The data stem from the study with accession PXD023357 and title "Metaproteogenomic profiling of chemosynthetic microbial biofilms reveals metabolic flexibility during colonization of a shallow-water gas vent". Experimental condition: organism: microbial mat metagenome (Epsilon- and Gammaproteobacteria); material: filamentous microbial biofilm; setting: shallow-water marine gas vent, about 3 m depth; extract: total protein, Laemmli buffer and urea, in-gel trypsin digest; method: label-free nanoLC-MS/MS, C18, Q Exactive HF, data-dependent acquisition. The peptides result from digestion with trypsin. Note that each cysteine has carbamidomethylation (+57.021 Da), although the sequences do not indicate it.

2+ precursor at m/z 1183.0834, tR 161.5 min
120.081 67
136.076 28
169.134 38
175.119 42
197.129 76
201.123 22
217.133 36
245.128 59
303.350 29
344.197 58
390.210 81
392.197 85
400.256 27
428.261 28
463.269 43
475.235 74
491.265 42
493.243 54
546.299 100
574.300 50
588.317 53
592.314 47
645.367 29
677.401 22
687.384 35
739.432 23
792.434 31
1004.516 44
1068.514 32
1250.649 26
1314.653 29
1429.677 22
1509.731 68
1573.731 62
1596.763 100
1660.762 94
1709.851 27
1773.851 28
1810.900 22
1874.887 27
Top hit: VPFFTISGSDFVEM[Oxidation]FVGVGASR
Certainty: 0.99
Mods: oxidation on M14
Error: +2.6 ppm
Explained intensity: 85%
Bonds covered: 14 of 21
Peaks accounted for: y1 +R at 175.119, y4 +GAS at 390.210, y6 +GV at 546.299, y7 +V at 645.367, y10 +EM[Oxidation]F at 1068.514, y12 +FV at 1314.653, y13 +D at 1429.677, y16 +SGS at 1660.762, y17 +I at 1773.851, y18 +T at 1874.887, b2 +VP at 197.129, b3 +F at 344.197, b4 +F at 491.265, b5 +T at 592.314, b7 +IS at 792.434, b14 at 1573.731, y10-64 at 1004.516, y12-64 at 1250.649, y15-64 at 1509.731, y16-64 at 1596.763, y17-64 at 1709.851, y18-64 at 1810.900, b5-18 at 574.300, b6-18 at 687.384, a2 at 169.134, a4 at 463.269, int. IS at 201.123, int. PF-28 at 217.133, int. PF at 245.128, int. PFF at 392.197, int. PFFT at 493.243, imm(F) at 120.081